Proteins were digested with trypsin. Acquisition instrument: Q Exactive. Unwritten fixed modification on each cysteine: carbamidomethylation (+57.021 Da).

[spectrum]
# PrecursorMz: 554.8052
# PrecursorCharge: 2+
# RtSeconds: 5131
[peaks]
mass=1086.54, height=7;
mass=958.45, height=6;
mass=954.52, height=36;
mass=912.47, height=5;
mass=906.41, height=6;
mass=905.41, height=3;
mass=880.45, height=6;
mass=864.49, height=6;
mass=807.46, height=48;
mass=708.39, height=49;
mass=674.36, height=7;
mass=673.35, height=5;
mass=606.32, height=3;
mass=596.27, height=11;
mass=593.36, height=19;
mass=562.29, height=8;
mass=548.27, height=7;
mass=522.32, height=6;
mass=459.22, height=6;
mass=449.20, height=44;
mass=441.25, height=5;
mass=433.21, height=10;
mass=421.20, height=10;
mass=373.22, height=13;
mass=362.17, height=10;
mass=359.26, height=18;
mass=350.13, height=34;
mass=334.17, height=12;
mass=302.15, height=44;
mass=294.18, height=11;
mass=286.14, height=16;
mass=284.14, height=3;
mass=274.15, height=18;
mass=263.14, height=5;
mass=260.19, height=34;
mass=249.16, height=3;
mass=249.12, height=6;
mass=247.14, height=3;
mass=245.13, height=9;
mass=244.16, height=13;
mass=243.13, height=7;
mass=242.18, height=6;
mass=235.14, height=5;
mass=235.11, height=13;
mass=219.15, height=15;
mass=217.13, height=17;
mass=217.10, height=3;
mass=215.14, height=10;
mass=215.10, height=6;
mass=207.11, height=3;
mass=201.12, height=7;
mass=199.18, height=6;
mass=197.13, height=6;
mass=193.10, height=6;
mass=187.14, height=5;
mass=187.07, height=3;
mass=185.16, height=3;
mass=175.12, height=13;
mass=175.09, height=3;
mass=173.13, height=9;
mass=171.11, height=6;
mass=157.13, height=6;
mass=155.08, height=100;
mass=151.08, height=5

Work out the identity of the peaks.
260.19 (y(2)), 359.26 (y(3)), 522.32 (y(4)), 593.36 (y(5)), 708.39 (y(6)), 807.46 (y(7)), 954.52 (y(8)), 155.08 (b(2)), 302.15 (b(3)), 242.18 (y(2)-H2O), 284.14 (b(3)-H2O), 274.15 (a(3)), 187.07 (internal DA), 207.11 (internal AY-CO), 215.10 (internal VD), 217.13 (internal PF-CO), 219.15 (internal FV-CO), 235.11 (internal AY), 235.14 (internal YV-CO), 245.13 (internal PF), 247.14 (internal FV), 263.14 (internal YV), 286.14 (internal VDA), 334.17 (internal AYV), 350.13 (internal DAY), 362.17 (internal FVD), 433.21 (internal FVDA), 449.20 (internal VDAY), 459.22 (internal PFVD)

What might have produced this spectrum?
GPFVDAYVLK
Confidence: firm, 99%

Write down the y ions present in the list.
y2, y3, y4, y5, y6, y7 and y8.

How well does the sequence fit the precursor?
Error in ppm: -0.5 (calculated m/z 554.8055).